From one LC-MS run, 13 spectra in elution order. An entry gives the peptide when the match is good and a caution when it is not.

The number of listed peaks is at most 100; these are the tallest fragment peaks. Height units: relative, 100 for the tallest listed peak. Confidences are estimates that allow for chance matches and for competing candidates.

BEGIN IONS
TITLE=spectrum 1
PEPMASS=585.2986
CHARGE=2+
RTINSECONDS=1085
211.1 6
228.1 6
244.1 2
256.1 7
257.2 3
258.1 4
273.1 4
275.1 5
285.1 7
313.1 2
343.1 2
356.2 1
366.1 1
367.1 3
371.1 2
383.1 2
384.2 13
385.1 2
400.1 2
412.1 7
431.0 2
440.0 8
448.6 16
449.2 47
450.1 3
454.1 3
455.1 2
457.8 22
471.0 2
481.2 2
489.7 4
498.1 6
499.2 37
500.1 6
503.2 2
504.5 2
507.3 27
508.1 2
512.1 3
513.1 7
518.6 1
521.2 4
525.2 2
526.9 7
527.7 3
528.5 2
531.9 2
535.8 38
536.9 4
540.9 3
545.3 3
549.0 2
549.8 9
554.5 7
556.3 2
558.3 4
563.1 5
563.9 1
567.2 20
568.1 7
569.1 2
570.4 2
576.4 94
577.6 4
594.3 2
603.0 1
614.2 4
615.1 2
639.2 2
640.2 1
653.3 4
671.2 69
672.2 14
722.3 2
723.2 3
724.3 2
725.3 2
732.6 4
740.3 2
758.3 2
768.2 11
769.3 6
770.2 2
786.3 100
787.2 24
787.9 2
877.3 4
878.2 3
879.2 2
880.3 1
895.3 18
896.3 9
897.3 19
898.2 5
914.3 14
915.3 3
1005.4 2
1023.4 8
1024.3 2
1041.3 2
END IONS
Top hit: VGVQN[+0.9840]GTTHQK
Est. probability: 98%
Other candidates: nothing close
Mass error: -0.9 ppm; Explained intensity: 70%; Source protein: Putative ABC transporter arginine-binding protein 2 (artI, P30859)
Peak labels: {"y2": 275.1, "y3": 412.1, "y4": 513.1, "y5": 614.2, "y6": 671.2, "y7": 786.3, "y8": 914.3, "y8^2+": 457.8, "y9^2+": 507.3, "y10^2+": 535.8, "b3": 256.1, "b4": 384.2, "b5": 499.2, "b8": 758.3, "b9": 895.3, "b10": 1023.4, "y2-17": 258.1, "y6-18": 653.3, "y7-18": 768.2, "y8-17": 897.3, "b4-17": 367.1, "b5-18": 481.2, "b8-18": 740.3, "b9-18": 877.3, "b10-18": 1005.4, "a3": 228.1, "y8-18^2+ or b9^2+": 448.6, "precursor-18^2+": 576.4, "b4 M+1": 385.1, "b5 M+1": 500.1, "y5 M+1": 615.1, "y6 M+1": 672.2, "y7 M+1": 787.2, "y8-17 M+1": 898.2, "y8 M+1": 915.3, "b10 M+1": 1024.3}

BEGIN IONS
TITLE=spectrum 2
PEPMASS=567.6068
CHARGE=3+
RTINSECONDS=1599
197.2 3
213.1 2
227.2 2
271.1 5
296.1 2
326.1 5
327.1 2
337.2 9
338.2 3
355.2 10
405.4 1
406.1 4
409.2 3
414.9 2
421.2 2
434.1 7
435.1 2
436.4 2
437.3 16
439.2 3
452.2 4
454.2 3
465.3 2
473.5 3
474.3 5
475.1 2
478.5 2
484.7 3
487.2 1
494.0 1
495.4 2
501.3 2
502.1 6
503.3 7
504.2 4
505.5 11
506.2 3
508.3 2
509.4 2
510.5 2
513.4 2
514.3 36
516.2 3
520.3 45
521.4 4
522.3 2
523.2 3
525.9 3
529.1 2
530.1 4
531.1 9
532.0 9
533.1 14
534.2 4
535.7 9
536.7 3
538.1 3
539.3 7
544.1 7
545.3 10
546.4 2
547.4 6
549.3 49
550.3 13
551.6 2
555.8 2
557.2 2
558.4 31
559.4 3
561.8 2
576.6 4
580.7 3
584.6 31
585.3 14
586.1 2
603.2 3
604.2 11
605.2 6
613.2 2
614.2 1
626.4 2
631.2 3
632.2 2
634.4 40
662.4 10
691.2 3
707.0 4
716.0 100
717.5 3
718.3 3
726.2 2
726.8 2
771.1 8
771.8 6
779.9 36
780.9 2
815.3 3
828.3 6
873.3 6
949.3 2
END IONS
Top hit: no reliable match

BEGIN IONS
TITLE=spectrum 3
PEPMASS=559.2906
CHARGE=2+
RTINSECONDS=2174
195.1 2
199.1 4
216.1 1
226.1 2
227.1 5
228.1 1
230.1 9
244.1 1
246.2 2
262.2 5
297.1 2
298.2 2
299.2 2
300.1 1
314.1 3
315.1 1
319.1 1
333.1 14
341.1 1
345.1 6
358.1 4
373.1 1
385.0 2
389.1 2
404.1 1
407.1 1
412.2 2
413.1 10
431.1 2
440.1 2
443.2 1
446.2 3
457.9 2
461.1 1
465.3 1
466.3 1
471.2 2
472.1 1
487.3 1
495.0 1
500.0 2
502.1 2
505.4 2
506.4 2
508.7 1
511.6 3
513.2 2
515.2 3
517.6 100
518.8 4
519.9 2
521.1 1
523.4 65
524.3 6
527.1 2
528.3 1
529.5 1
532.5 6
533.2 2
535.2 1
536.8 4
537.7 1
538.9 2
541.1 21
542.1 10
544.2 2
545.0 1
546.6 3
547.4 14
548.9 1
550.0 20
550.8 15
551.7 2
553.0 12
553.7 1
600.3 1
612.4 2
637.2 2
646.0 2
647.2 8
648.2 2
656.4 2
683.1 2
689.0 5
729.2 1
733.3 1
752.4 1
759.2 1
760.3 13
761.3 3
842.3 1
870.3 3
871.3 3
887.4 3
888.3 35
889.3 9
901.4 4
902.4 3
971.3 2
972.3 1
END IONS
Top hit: TQQIEELQ[+0.9840]K
Est. probability: 98%
Other candidates: nothing close
Mass error: +0.3 ppm; Explained intensity: 22%; Source protein: Isocitrate lyase (aceA, P0A9G6)
Peak labels: {"y3": 389.1, "y5": 647.2, "y6": 760.3, "y7": 888.3, "b2": 230.1, "b3": 358.1, "b4": 471.2, "b8": 971.3, "y7-18": 870.3, "y7-17": 871.3, "precursor-18^2+": 550.0, "y5 M+1": 648.2, "y6 M+1": 761.3, "y7 M+1": 889.3, "b8 M+1": 972.3}

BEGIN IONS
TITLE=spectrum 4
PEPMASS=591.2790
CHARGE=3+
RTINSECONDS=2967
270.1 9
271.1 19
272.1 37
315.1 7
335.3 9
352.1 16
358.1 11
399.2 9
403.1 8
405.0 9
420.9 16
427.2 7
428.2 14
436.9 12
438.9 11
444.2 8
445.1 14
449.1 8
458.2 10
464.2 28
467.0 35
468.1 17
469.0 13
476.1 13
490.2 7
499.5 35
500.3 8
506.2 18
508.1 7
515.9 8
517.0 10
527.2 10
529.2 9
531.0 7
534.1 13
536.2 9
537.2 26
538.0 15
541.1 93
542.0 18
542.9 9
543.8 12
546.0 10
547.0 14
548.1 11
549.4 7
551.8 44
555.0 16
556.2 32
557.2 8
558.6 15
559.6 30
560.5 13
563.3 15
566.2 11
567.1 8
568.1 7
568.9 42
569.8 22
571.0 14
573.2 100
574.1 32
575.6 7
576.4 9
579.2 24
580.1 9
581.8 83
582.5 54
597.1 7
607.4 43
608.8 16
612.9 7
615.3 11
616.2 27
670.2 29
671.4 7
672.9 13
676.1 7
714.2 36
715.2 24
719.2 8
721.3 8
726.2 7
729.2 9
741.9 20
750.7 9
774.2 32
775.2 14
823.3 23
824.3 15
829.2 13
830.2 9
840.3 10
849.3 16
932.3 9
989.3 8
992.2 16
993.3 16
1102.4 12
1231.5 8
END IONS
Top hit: ADQIQW[+31.9898]SAGIEPGDPR
Est. probability: 85%
Other candidates: nothing close
Mass error: -1.2 ppm; Explained intensity: 34%; Source protein: Isocitrate lyase (aceA, P0A9G6)
Peak labels: {"y2": 272.1, "y4": 444.2, "y5": 541.1, "y6": 670.2, "y8": 840.3, "y8^2+": 420.9, "y10^2+": 499.5, "y11^2+": 608.8, "y12^2+": 672.9, "y13^2+": 729.2, "b3": 315.1, "b4": 428.2, "b5": 556.2, "b6": 774.2, "b8": 932.3, "b8^2+": 467.0, "b9": 989.3, "b10": 1102.4, "b10^2+": 551.8, "b11": 1231.5, "b11^2+": 616.2, "b14^2+": 750.7, "y4-17": 427.2, "b11-18^2+": 607.4, "b14-18^2+": 741.9, "y5 M+1": 542.0, "b5 M+1": 557.2, "b6 M+1": 775.2}

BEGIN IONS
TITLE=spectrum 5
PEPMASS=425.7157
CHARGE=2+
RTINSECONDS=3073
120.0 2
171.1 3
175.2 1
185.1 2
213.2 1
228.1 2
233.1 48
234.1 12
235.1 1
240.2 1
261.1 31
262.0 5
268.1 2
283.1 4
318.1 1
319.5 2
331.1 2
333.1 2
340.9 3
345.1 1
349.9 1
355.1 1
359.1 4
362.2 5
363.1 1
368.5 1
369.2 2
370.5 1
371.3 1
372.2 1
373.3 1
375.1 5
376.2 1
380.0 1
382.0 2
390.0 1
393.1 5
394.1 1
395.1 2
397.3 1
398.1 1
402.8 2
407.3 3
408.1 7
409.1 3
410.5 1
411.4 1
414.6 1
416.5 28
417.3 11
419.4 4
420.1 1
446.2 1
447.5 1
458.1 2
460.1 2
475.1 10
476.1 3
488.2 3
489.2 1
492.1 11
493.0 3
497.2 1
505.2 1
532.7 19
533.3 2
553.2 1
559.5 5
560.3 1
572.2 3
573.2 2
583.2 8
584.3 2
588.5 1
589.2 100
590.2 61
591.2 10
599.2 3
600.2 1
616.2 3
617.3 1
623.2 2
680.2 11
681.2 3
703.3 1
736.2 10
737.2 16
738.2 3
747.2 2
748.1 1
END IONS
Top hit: LGGMVW[+31.9898]R
Est. probability: 90%
Other candidates: nothing close
Mass error: +0.2 ppm; Explained intensity: 20%; Source protein: Outer membrane protein A (ompA, P0A911)
Peak labels: {"y2": 393.1, "y3": 492.1, "y5": 680.2, "y6": 737.2, "b2": 171.1, "b4": 359.1, "y2-18": 375.1, "y3-17": 475.1, "precursor-18^2+": 416.5, "y2-18 M+1": 376.2, "y2 M+1": 394.1, "y3-17 M+1": 476.1, "y3 M+1": 493.0, "y5 M+1": 681.2, "y6 M+1": 738.2}

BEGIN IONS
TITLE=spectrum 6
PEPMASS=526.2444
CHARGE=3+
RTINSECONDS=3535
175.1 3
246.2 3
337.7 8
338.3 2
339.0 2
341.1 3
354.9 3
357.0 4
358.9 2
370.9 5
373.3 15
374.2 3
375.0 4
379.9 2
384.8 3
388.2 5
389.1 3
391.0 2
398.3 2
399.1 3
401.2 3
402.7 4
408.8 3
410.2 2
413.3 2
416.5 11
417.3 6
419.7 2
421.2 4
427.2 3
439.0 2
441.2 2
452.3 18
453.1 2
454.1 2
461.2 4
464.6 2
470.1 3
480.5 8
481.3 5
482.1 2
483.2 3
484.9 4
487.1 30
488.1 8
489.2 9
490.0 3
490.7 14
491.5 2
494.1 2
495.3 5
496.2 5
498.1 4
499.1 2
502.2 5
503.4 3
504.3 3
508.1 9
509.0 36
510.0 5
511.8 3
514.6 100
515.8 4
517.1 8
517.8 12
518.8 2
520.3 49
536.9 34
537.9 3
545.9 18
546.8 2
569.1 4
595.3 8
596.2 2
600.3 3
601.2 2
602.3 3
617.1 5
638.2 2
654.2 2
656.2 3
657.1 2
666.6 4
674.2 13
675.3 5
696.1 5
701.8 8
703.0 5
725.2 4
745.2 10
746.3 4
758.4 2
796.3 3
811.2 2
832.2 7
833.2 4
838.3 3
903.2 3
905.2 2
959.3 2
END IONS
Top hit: IGDLC[+57.0215]W[+15.9949]AAGDQQAR
Est. probability: 70%
Other candidates: nothing close
Peak labels: {"y1": 175.1, "y2": 246.2, "y4": 502.2, "y5": 617.1, "y6": 674.2, "y6^2+": 337.7, "y7": 745.2, "y7^2+": 373.3, "b4": 399.1, "b7": 832.2, "b7^2+": 416.5, "b8": 903.2, "b8^2+": 452.3, "b13^2+": 701.8, "precursor-18^3+": 520.3, "y6 M+1": 675.3, "y7 M+1": 746.3, "b7 M+1": 833.2}

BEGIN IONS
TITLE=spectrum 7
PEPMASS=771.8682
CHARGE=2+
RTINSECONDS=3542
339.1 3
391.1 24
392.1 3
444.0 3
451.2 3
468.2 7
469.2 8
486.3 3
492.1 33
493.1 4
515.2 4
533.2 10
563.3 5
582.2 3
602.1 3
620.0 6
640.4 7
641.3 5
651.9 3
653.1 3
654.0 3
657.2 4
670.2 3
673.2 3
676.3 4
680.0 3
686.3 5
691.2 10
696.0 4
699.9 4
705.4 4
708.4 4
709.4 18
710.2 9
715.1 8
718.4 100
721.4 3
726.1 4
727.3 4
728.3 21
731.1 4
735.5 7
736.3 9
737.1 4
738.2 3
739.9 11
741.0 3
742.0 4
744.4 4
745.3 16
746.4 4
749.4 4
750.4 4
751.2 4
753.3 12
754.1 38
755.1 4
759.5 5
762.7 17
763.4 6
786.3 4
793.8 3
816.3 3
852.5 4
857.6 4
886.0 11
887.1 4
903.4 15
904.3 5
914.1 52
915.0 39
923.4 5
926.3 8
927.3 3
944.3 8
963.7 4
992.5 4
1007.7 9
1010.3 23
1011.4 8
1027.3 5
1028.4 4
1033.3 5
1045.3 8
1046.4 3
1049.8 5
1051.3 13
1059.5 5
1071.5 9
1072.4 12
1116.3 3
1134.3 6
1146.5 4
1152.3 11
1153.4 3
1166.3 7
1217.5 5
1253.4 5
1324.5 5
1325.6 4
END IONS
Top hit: no peptide assigned

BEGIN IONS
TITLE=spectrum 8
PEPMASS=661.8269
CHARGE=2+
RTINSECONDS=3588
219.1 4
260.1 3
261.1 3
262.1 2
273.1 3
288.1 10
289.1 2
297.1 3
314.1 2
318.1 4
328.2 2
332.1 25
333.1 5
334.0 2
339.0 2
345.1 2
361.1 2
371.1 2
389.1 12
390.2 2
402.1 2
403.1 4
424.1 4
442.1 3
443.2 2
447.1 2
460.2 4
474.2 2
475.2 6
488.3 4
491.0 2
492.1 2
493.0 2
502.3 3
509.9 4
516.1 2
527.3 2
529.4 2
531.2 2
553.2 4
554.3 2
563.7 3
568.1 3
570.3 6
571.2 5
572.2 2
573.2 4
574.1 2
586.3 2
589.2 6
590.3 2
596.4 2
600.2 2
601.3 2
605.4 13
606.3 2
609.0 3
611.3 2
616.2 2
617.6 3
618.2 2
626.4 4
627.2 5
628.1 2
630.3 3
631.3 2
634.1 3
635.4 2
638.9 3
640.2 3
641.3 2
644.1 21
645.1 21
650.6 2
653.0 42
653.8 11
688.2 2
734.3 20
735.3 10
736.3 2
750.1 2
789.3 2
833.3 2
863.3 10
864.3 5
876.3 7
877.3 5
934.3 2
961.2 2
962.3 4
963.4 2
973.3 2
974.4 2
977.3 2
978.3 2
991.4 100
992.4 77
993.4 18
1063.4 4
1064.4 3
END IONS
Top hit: IW[+31.9898]DSTDALELK
Est. probability: 90%
Other candidates: nothing close
Mass error: -0.7 ppm; Explained intensity: 49%; Source protein: Dihydrolipoyl dehydrogenase (lpdA, P0A9P2)
Peak labels: {"y2": 260.1, "y3": 389.1, "y4": 502.3, "y5": 573.2, "y7": 789.3, "y8": 876.3, "y9": 991.4, "y10^2+": 605.4, "b2": 332.1, "b3": 447.1, "b8": 934.3, "b9": 1063.4, "y3-18": 371.1, "y9-18": 973.3, "y9-17": 974.4, "precursor-18^2+": 653.0, "y3 M+1": 390.2, "y8 M+1": 877.3, "y9 M+1": 992.4, "b9 M+1": 1064.4}

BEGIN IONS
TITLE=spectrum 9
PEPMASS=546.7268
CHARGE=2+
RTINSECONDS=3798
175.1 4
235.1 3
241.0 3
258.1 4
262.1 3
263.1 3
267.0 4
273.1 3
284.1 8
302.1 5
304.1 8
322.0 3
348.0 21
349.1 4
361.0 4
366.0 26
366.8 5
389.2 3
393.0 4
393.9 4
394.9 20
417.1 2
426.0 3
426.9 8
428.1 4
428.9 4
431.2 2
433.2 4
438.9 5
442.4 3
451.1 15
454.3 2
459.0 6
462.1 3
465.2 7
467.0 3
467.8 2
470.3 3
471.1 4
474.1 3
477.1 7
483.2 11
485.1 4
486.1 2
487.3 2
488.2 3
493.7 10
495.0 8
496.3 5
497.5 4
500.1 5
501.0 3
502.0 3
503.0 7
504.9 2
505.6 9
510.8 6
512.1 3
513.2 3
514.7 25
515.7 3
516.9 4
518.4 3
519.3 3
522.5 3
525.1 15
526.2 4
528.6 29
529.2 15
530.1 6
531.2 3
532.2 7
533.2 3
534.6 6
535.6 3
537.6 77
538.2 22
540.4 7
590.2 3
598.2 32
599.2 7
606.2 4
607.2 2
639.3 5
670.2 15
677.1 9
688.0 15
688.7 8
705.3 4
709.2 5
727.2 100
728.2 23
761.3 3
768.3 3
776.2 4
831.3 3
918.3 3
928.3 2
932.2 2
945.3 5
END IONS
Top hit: M[+15.9949]W[+31.9898]EFFER
Est. probability: 90%
Other candidates: nothing close
Mass error: +0.7 ppm; Explained intensity: 43%; Source protein: Large ribosomal subunit protein uL5 (rplE, P62401)
Peak labels: {"y1": 175.1, "y2": 304.1, "y3": 451.1, "y4": 598.2, "y5": 727.2, "y6": 945.3, "b2": 366.0, "b3": 495.0, "b6": 918.3, "y5-18": 709.2, "y6-17": 928.3, "b2-18": 348.0, "b3-18": 477.1, "precursor-18^2+": 537.6, "b2 M+1": 366.8, "y4 M+1": 599.2, "y5 M+1": 728.2}

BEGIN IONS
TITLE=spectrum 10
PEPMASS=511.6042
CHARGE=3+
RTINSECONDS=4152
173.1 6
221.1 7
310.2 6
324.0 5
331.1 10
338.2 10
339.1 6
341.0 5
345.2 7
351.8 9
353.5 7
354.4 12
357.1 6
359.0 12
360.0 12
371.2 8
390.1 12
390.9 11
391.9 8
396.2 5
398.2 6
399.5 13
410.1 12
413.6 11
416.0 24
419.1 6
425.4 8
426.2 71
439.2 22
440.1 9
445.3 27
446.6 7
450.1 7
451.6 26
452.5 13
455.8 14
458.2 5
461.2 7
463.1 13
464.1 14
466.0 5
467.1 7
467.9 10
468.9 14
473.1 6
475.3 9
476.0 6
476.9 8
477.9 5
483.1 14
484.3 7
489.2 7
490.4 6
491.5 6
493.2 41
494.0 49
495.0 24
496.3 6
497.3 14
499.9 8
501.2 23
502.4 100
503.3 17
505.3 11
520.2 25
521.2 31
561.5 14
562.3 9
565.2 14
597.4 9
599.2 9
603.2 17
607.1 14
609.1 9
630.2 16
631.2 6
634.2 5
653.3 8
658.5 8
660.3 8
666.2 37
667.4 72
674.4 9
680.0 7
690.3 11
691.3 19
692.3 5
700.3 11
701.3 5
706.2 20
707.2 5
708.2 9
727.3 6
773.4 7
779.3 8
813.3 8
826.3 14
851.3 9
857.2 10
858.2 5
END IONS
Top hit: AGPLAGYPVVDM[+15.9949]GIR selected as M+1
Est. probability: 65%
Other candidates: nothing close
Peak labels: {"y3": 345.2, "y5": 607.1, "y6": 706.2, "y8^2+": 451.6, "y11^2+": 597.4, "b5": 410.1, "b6": 467.1, "b7": 630.2, "b8": 727.3, "b9": 826.3, "b9^2+": 413.6, "b10^2+": 463.1, "b11^2+": 521.2, "precursor-18^3+": 505.3, "b7 M+1": 631.2, "y6 M+1": 707.2}

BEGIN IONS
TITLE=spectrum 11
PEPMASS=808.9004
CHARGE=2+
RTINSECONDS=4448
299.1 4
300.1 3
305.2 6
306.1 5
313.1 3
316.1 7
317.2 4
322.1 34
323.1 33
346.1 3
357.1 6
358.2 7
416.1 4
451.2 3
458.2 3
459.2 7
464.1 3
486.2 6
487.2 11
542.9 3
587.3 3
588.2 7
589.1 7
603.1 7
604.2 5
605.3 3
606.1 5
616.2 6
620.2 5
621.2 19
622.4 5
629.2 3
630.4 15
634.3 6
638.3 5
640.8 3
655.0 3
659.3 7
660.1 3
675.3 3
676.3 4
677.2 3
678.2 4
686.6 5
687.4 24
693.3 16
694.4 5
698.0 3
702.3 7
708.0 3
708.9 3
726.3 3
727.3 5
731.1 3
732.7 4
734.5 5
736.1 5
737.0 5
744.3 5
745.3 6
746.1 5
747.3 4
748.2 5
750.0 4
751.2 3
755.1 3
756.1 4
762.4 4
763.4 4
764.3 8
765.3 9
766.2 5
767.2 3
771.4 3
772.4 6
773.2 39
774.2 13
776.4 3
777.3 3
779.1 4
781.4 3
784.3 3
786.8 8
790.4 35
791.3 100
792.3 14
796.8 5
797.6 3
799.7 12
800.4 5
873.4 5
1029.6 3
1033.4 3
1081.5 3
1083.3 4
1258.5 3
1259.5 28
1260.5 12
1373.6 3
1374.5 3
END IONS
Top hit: GSVNPEC[+57.0215]TLAQ[+0.9840]LGAAK
Est. probability: 98%
Other candidates: nothing close
Mass error: -0.8 ppm; Explained intensity: 23%; Source protein: Isocitrate lyase (aceA, P0A9G6)
Peak labels: {"y4": 346.1, "y5": 459.2, "y6": 588.2, "y7": 659.3, "y8": 772.4, "y9": 873.4, "y10": 1033.4, "y12": 1259.5, "y12^2+": 630.4, "y13": 1373.6, "y13^2+": 687.4, "b4": 358.2, "b7": 744.3, "y12-18^2+": 621.2, "b7-18": 726.3, "b7-17": 727.3, "precursor-18^2+": 799.7, "y7 M+1": 660.1, "y12 M+1": 1260.5, "y13 M+1": 1374.5}

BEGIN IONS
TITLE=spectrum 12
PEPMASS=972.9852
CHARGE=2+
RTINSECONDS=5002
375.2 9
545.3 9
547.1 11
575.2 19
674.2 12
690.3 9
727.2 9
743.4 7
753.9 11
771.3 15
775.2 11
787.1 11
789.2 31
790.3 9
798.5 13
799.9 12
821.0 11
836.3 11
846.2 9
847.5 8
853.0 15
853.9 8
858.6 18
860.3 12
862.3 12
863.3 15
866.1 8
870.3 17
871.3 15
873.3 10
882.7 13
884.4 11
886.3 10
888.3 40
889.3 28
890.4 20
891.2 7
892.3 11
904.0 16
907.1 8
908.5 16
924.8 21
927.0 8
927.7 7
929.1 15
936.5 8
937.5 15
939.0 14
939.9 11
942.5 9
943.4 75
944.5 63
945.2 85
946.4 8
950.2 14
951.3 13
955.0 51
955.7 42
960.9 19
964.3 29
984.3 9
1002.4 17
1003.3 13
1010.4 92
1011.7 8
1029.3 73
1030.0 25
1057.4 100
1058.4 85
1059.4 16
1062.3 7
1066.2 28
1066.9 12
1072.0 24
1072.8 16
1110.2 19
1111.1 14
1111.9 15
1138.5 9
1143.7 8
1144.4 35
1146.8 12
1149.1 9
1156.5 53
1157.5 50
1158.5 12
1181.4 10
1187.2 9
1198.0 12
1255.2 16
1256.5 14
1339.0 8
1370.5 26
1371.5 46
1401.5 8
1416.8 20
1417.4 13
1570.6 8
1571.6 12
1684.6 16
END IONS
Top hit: GDAW[+31.9898]IDVVNPATEAVISR
Est. probability: 85%
Other candidates: nothing close
Mass error: -1.6 ppm; Explained intensity: 30%; Source protein: Lactaldehyde dehydrogenase (aldA, P25553)
Peak labels: {"y3": 375.2, "y5": 545.3, "y6": 674.2, "y9": 943.4, "y10": 1057.4, "y11": 1156.5, "y13": 1370.5, "b5": 575.2, "b6": 690.3, "b7": 789.2, "b8": 888.3, "b9": 1002.4, "b15": 1570.6, "y11-18": 1138.5, "b7-18": 771.3, "b8-18": 870.3, "b9-18": 984.3, "a5": 547.1, "a8": 860.3, "b7 M+1": 790.3, "b8 M+1": 889.3, "b9 M+1": 1003.3, "y10 M+1": 1058.4}

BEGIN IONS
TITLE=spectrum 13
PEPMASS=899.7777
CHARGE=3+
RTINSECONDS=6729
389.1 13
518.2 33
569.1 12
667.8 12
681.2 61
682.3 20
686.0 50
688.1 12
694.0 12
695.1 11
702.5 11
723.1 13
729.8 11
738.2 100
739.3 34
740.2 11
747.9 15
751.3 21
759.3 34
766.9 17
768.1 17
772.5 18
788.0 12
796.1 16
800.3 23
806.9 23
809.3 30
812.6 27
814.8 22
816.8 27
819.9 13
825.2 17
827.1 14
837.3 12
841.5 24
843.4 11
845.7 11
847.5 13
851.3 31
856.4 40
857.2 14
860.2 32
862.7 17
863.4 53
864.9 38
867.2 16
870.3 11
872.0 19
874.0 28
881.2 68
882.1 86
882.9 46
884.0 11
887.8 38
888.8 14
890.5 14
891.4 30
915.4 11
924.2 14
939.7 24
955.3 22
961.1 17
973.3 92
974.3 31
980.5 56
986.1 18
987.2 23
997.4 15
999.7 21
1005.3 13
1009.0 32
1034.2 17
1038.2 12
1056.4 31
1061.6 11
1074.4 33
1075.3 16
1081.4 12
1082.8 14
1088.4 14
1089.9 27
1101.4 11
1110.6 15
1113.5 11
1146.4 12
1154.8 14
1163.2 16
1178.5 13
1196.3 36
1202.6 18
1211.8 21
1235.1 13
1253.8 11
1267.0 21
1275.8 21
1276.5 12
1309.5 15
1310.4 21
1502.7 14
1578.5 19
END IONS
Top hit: AM[+15.9949]LQDIATLTGGTVISEEIGM[+31.9898]ELEK
Est. probability: 90%
Other candidates: nothing close
Mass error: -0.9 ppm; Explained intensity: 40%; Source protein: Chaperonin GroEL (groEL, P0A6F7)
Peak labels: {"y3": 389.1, "y4": 518.2, "y5": 681.2, "y6": 738.2, "y7": 851.3, "y10": 1196.3, "y11": 1309.5, "y15^2+": 812.6, "y16^2+": 863.4, "y19^2+": 1005.3, "b6": 688.1, "b7": 759.3, "b8": 860.2, "b9": 973.3, "b10": 1074.4, "b15^2+": 751.3, "b20^2+": 1009.0, "b24^2+": 1276.5, "b9-18": 955.3, "b10-18": 1056.4, "b14-18^2+": 686.0, "b21-18^2+": 1081.4, "b23-18^2+": 1202.6, "b19^2+ or y8": 980.5, "y5 M+1": 682.3, "y6 M+1": 739.3, "b9 M+1": 974.3, "b10 M+1": 1075.3}

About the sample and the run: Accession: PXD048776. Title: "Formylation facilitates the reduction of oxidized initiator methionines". Sample origin: Escherichia coli. The study asks how formylation or acetylation of initiator methionines affects their oxidation and their enzymatic reduction by methionine sulfoxide reductases. These two runs appear to be in vitro assays of a formylated MobB N-terminal substrate reduced by MsrA or by MsrB. The digesting enzyme was trypsin. Peptides were fragmented with CID. Fragment masses are of low resolution, good to about 0.5 m/z.